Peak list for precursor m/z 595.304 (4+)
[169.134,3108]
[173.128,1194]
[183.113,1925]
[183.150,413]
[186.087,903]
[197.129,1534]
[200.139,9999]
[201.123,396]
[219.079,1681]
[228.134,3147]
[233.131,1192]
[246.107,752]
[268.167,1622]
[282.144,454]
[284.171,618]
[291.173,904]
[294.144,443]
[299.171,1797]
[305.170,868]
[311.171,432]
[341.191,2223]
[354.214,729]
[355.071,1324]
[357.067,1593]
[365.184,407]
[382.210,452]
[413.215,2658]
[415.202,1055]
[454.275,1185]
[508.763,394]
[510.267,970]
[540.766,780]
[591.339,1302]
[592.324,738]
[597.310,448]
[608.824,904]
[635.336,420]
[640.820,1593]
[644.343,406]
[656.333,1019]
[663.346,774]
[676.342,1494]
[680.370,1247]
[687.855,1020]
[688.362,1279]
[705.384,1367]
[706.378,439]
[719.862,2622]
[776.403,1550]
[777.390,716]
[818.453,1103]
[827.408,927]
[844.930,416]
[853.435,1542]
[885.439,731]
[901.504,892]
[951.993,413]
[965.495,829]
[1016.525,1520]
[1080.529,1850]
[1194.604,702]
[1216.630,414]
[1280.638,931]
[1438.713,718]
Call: NIANPVAM[Oxidation]ISASIDM[Oxidation]LNHLGHK
Confidence: almost certain
Modifications: oxidation on M8 and oxidation on M15; Calculated mass: 2377.1882 Da; Matched intensity: 83%; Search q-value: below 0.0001; Organism: Drosophila melanogaster; Observed mass: 2377.187 Da
Ion assignments: 169.134 is internal-PV-CO | 173.128 is internal-IS-CO | 183.113 is internal-IS-H2O | 186.087 is internal-AN | 197.129 is internal-PV | 200.139 is a2 | 201.123 is internal-IS | 219.079 is internal-AM[Oxidation] | 228.134 is b2 | 246.107 is internal-SAS | 268.167 is internal-PVA | 282.144 is b3-NH3 | 284.171 is y2 | 299.171 is b3 | 311.171 is internal-NPV | 341.191 is y3 | 382.210 is internal-ANPV | 413.215 is b4 | 415.202 is internal-PVAM[Oxidation] | 454.275 is y4 | 508.763 is y9-CH4SO^2+ | 510.267 is b5 | 540.766 is y9^2+ | 591.339 is y5 | 597.310 is y10^2+ | 608.824 is y11-CH4SO^2+ | 640.820 is y11^2+ | 644.343 is y12-CH4SO^2+ | 663.346 is b7-NH3 | 676.342 is y12^2+ | 680.370 is b7 | 687.855 is y13-CH4SO^2+ | 688.362 is y6-NH3 | 705.384 is y6 | 719.862 is y13^2+ | 776.403 is y14^2+ | 818.453 is y7 | 827.408 is b8 | 853.435 is y16-CH4SO^2+ | 885.439 is y16^2+ | 901.504 is y8-CH4SO | 965.495 is y8 | 1016.525 is y9-CH4SO | 1080.529 is y9 | 1280.638 is y11 | 1438.713 is y13

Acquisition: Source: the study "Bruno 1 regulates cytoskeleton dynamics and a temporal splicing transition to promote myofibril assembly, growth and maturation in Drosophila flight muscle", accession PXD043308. In terms of species, the sample is from Drosophila melanogaster. Sample details: material: flight muscle. The proteins were cleaved with trypsin. Mass spectrometer Q Exactive HF, fragmentation HCD.